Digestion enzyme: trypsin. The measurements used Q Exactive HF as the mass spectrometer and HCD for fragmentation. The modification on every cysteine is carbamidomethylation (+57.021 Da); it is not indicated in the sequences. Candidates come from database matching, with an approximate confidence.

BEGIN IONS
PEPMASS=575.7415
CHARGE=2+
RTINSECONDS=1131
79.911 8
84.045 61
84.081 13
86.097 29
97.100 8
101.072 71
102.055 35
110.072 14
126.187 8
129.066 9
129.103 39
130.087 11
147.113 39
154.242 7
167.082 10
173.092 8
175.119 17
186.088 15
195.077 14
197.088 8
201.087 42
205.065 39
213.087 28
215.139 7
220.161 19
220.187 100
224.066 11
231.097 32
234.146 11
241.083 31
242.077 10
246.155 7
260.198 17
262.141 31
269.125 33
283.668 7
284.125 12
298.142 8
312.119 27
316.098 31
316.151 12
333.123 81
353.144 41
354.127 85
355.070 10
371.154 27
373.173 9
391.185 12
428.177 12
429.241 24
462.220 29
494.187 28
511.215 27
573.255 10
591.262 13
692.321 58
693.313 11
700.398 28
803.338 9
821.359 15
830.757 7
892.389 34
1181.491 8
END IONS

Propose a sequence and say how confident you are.
* EEAETEAEDK [0.99]

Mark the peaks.
147.113 y1; 262.141 y2; 391.185 y3; 462.220 y4; 591.262 y5; 692.321 y6; 821.359 y7; 892.389 y8; 511.215 y9(2+); 129.103 y1-H2O; 130.087 y1-NH3; 373.173 y3-H2O; 573.255 y5-H2O; 803.338 y7-H2O; 241.083 b2-H2O; 312.119 b3-H2O; 102.055 a1; 231.097 a2; 84.045 E-H2O immonium; 84.081 K-NH3 immonium

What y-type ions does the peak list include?
y1, y2, y3, y4, y5, y6, y7, y8 and y9.

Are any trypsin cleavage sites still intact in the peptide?
None.

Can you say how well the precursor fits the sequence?
With a calculated m/z of 575.7409, the error comes to +1.0 ppm.